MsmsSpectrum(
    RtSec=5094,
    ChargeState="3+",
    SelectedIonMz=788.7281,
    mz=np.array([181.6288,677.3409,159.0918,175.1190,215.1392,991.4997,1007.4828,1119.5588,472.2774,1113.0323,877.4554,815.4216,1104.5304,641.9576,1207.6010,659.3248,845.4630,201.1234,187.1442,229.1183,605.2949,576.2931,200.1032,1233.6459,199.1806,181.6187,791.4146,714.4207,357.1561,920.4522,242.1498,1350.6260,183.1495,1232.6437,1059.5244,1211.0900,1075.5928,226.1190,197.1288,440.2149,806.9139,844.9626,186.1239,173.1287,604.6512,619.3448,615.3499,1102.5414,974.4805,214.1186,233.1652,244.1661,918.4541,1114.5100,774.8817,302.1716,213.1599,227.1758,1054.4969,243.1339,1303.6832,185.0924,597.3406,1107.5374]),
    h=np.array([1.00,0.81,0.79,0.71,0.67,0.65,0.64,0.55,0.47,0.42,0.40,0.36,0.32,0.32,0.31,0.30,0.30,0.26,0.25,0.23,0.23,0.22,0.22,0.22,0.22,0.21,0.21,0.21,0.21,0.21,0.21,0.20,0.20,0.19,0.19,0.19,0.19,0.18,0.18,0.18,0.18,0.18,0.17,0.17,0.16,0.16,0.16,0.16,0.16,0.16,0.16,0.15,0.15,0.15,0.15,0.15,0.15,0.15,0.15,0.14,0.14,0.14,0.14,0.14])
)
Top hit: STWTSATPTQALQNSITQC(+57.02)LR [90%]
Formula: C99H162N30O35S
Error: +3.6 ppm
Bonds covered: 9 of 20
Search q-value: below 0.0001
Neutral mass: 2363.162 Da
Stretches of unproven order: S1-T7, P8-Q10, S15-I16, Q18-L20
Identified fragments: 159.0918 -> Imm-W, 175.1190 -> y1, 302.1716 -> SIT internal, 357.1561 -> b3-H2O, 576.2931 -> y4, 659.3248 -> y5-H2O, 677.3409 -> y5, 806.9139 -> y14-NH3²⁺, 815.4216 -> y14²⁺, 877.4554 -> y7, 974.4805 -> y8-NH3, 991.4997 -> y8, 1102.5414 -> y9-NH3, 1114.5100 -> b11-H2O, 1119.5588 -> y9, 1232.6437 -> y10, 1233.6459 -> y10 iso1, 1303.6832 -> y11

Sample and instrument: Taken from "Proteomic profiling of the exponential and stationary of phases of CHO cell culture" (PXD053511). The analysed material came from Cricetulus griseus. Cells treated briefly with cycloheximide, pelleted, RIPA lysis with sonication, semi-automated SP3 tryptic digestion; nano-LC C18 (50 cm PepMap) 140 min gradient, Orbitrap Eclipse positive-mode DDA with HCD, Orbitrap MS2. Recorded for this sample: strain: CHO-K1GS (non-antibody producing); material: cell pellet; medium: CD FortiCHO with 4 mM L-glutamine; treatment: cycloheximide before harvest; dose: 100 µg/ml for 5 min; time: 96 h (exponential phase). For digestion, trypsin was used. These are HCD spectra acquired on Orbitrap Eclipse.